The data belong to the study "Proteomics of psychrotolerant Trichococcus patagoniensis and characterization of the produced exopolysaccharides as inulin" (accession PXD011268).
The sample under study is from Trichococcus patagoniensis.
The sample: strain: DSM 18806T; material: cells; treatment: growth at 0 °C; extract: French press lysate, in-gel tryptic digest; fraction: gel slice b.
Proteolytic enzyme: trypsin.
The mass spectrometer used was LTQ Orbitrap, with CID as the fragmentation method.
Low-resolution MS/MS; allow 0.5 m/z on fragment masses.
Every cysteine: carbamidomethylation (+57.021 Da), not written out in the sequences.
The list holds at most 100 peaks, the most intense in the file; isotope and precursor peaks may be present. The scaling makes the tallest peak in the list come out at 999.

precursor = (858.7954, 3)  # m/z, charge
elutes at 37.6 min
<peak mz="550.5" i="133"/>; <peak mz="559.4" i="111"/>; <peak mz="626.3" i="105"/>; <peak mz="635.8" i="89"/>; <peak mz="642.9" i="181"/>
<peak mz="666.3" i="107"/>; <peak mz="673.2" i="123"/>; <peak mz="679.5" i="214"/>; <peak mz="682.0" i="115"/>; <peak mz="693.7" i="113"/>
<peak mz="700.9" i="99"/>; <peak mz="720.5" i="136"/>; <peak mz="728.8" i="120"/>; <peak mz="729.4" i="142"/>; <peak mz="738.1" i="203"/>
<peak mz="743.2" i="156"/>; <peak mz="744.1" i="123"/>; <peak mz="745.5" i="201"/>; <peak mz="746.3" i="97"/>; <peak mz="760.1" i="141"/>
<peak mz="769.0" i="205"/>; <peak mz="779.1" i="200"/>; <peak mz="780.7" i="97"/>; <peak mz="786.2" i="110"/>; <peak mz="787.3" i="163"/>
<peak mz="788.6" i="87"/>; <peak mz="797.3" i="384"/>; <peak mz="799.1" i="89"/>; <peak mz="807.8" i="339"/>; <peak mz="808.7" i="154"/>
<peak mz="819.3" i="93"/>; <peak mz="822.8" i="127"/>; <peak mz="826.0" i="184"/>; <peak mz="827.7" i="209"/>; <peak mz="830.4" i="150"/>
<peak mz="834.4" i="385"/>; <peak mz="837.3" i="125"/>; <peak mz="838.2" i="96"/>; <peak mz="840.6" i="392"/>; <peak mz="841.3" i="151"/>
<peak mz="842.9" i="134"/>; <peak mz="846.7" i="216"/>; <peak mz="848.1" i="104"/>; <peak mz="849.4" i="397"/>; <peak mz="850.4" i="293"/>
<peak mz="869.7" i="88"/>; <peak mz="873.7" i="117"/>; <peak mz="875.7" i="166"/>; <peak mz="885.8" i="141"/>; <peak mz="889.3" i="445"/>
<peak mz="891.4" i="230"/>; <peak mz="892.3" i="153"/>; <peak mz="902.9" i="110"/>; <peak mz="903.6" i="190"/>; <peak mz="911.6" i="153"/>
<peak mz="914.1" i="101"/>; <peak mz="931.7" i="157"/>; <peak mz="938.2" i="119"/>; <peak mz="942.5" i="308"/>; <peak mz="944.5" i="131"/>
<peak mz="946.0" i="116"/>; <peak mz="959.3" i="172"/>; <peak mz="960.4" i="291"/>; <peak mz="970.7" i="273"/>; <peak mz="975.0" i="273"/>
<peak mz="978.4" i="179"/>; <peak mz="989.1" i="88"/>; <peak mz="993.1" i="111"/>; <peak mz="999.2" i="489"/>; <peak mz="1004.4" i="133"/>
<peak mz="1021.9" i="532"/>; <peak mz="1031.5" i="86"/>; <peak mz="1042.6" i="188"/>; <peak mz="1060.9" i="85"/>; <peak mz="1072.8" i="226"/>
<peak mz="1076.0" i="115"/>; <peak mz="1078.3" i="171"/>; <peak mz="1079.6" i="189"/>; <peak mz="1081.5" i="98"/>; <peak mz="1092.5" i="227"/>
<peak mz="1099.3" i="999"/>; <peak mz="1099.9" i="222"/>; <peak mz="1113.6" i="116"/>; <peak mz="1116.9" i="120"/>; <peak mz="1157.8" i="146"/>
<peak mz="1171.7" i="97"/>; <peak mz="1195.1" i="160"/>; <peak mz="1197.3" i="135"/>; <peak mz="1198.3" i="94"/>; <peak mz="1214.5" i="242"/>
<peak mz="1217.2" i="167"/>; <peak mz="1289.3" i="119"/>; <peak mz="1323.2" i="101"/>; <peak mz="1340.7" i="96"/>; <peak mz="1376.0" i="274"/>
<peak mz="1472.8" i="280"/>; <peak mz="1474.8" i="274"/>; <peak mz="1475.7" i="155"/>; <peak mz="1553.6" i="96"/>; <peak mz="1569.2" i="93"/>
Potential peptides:
#1 LEVSTPAVYTEEGVPVSADGTVIIK (90%)
Calculated mass: 2573.3476 Da; Precursor mass error: +6.5 ppm; Explained intensity: 19%; Bond coverage: 6 of 24; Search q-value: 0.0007; Species: Trichococcus patagoniensis
Peak identities:
- y9, 903.6
- y11, 1099.3
- y16^2, 807.8
- y17^2, 889.3
- y22^2, 1116.9
- b8, 797.3
- b9, 960.4
- b24^2, 1214.5
- y11-H2O, 1081.5
- b9-H2O, 942.5